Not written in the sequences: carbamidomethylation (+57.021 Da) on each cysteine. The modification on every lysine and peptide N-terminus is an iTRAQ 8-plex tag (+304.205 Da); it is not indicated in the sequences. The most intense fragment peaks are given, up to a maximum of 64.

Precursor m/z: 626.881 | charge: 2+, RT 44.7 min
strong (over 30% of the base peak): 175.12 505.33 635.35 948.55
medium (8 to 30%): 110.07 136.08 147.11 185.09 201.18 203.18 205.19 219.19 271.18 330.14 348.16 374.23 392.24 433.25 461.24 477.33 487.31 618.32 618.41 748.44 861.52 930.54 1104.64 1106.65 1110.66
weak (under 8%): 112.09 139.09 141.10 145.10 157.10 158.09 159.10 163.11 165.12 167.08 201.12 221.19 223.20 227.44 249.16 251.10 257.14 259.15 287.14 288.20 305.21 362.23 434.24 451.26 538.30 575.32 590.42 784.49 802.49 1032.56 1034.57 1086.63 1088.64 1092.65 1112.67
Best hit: SLIPSYIR
Assignment confidence: near certain
Calculated mass: 1251.7494 Da | Matched intensity: 53% | Bond coverage: 7 of 7 | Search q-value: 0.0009
Fragment assignments: Imm-R-17 at 112.09, Imm-Y at 136.08, int(PS-28) at 157.10, y1-17 at 158.09, int(PS-18) at 167.08, y1 at 175.12, int(PS) at 185.09, int(SY) at 251.10, y2-17 at 271.18, y2 at 288.20, cleaved tag at 305.21, int(PSY-18) at 330.14, int(PSY) at 348.16, b1 at 392.24, y3-17 at 434.24, y3 at 451.26, int(IPSY) at 461.24, a2 at 477.33, b2-18 at 487.31, b2 at 505.33, y4 at 538.30, a3 at 590.42, y5-17 at 618.32, b3 at 618.41, y5 at 635.35, y6 at 748.44, b5-18 at 784.49, b5 at 802.49, y7 at 861.52

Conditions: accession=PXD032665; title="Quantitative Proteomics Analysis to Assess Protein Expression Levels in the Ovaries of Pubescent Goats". Sample source (organism): Capra hircus. Recorded for this sample: strain: Anhui white goat; material: ovary; itraq mix: prepubertal and pubertal ovaries. The sample was digested using trypsin. Instrument for these spectra: Q Exactive HF.